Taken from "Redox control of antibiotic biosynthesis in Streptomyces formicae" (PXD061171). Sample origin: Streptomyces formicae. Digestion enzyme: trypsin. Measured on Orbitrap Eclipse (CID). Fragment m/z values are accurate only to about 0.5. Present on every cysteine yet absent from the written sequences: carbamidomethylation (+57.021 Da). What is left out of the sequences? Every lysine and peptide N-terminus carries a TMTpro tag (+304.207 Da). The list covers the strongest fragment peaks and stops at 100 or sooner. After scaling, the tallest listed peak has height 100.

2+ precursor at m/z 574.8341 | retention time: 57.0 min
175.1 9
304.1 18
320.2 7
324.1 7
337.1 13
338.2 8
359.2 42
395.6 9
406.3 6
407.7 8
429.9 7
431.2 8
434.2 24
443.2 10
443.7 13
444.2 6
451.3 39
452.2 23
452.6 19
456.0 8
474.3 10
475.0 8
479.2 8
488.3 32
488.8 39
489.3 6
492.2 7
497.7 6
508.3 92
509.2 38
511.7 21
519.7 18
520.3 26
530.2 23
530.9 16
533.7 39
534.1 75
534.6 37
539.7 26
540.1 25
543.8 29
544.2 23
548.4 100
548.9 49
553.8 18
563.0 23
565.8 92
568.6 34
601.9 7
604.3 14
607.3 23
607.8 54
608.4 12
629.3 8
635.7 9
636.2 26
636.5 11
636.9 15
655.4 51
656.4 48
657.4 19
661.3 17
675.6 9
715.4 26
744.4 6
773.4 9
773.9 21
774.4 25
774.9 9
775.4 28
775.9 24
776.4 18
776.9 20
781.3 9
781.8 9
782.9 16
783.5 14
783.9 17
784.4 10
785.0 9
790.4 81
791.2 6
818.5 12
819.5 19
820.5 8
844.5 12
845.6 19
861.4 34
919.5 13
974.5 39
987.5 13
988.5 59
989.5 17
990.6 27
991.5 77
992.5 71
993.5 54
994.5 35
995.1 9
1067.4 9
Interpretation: EGLGEALR
Certainty: 0.90
Modified residues: only the fixed ones
Calculated monoisotopic mass: 1147.6522 Da
Intensity explained: 18%
Backbone bonds with an ion: 6 of 7
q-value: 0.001
From protein: Type I restriction-modification system, DNA-methyltransferase subunit M (KY5_3302c, A0A291Q946)
Position in protein: 481-488
Neutral mass: 1147.654 Da
Residues whose order the peaks leave open: G2-L3
What each peak is:
y1+: 175.1
y3+: 359.2
a1+: 406.3
b1+: 434.2
y4+: 488.3
prec-H2O++: 565.8
b3+: 604.3
b4+: 661.3
y7+: 715.4
b5+: 790.4
b5+ isotope: 791.2
b6+: 861.4
b7+: 974.5